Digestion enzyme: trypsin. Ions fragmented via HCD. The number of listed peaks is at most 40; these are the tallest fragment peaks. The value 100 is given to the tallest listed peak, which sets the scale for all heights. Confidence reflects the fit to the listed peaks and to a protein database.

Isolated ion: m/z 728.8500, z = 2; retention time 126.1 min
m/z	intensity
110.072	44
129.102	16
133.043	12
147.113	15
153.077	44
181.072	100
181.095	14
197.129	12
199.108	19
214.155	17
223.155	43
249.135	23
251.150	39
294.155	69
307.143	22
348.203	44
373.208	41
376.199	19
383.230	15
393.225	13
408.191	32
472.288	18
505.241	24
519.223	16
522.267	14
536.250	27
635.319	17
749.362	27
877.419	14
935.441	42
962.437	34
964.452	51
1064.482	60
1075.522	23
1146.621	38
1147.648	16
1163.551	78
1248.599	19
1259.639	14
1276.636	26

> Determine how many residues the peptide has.
Residues: 11.

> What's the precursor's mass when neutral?
1455.685 Da; that is (m/z − 1.00728) times 2.

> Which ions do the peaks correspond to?
147.113 = y1 +K, 307.143 = y2 +C[Carbamidomethyl], 408.191 = y3 +T, 536.250 = y4 +Q, 635.319 = y5 +V, 749.362 = y6 +N, 935.441 = y7 +W, 1064.482 = y8 +E, 1163.551 = y9 +V, 1276.636 = y10 +I, 181.072 = b1 +[Carbamyl]-H, 294.155 = b2 +I, 393.225 = b3 +V, 522.267 = b4 +E, 129.102 = y1-H2O, 519.223 = y4-NH3, 153.077 = a1, 110.072 = Imm-H, 133.043 = Imm-C(cam)

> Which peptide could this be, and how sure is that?
[Carbamyl]-HIVEWNVQTC[Carbamidomethyl]K 90%